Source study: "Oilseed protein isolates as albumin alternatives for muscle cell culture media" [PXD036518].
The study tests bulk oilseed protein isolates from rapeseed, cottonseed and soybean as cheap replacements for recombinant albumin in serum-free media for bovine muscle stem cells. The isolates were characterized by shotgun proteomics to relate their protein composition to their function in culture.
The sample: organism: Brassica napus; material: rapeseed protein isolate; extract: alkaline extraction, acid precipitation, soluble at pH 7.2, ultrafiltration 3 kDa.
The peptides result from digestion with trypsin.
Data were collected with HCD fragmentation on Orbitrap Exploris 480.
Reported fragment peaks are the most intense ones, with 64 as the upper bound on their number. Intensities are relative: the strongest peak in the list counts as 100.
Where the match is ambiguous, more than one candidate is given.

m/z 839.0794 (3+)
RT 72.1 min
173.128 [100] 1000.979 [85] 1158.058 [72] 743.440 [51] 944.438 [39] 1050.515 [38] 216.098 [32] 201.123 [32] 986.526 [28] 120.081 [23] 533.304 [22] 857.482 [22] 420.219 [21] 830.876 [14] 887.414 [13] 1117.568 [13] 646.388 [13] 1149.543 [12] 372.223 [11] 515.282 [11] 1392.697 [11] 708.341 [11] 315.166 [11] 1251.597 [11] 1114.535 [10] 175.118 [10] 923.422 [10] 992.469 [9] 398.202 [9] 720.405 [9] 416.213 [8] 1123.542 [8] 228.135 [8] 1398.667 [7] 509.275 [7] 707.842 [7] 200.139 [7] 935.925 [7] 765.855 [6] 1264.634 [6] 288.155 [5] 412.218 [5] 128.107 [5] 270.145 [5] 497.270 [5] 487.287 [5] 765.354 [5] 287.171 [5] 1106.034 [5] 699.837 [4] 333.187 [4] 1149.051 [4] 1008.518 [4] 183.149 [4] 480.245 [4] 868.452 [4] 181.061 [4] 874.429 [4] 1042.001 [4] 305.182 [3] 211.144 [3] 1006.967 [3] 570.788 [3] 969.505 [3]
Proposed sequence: SISQVLNLMDQFMENPLLSASR and a sodium ion in place of a proton (+21.982 Da), position not fixed by the fragments (0.90)
Protein match: (rape) hypothetical protein (DARMORV10_C01P20640.1, A0A816RB81)
Residues: 79-100
Species: Brassica napus
Peak annotations:
173.128 [100] [a2] 1000.979 [85] [y17++] 1158.058 [72] [y20++] 743.440 [51] [y7] 944.438 [39] [y16++] 1050.515 [38] [y18++] 216.098 [32] [SQ internal] 201.123 [32] [b2] 986.526 [28] [b9] 120.081 [23] [imm(F)] 533.304 [22] [y5] 857.482 [22] [y8] 420.219 [21] [y4] 830.876 [14] [y14++] 887.414 [13] [y15++] 1117.568 [13] [y10] 646.388 [13] [y6] 1149.543 [12] [y20-NH3++] 372.223 [11] [y7++] 515.282 [11] [b5] 1392.697 [11] [y12] 708.341 [11] [?] 315.166 [11] [SQV internal] 1251.597 [11] [b11] 1114.535 [10] [y19++] 175.118 [10] [y1] 923.422 [10] [?] 992.469 [9] [y17-NH3++] 398.202 [9] [b4-H2O] 720.405 [9] [?] 416.213 [8] [b4] 1123.542 [8] [b10] 228.135 [8] [QV internal] 1398.667 [7] [b12] 509.275 [7] [?] 707.842 [7] [?] 200.139 [7] [QV-CO internal] 935.925 [7] [y16-NH3++] 765.855 [6] [y13++ isotope] 1264.634 [6] [y11] 288.155 [5] [b3] 412.218 [5] [?] 128.107 [5] [?] 270.145 [5] [b3-H2O] 497.270 [5] [b5-H2O] 487.287 [5] [a5] 765.354 [5] [y13++] 287.171 [5] [?] 1106.034 [5] [y19-NH3++] 699.837 [4] [?] 333.187 [4] [y3] 1149.051 [4] [y20-H2O++] 1008.518 [4] [?] 183.149 [4] [PL-CO internal] 480.245 [4] [?] 868.452 [4] [?] 181.061 [4] [?] 874.429 [4] [?] 1042.001 [4] [y18-NH3++] 305.182 [3] [?] 211.144 [3] [PL internal] 1006.967 [3] [?] 570.788 [3] [?] 969.505 [3] [b9-NH3]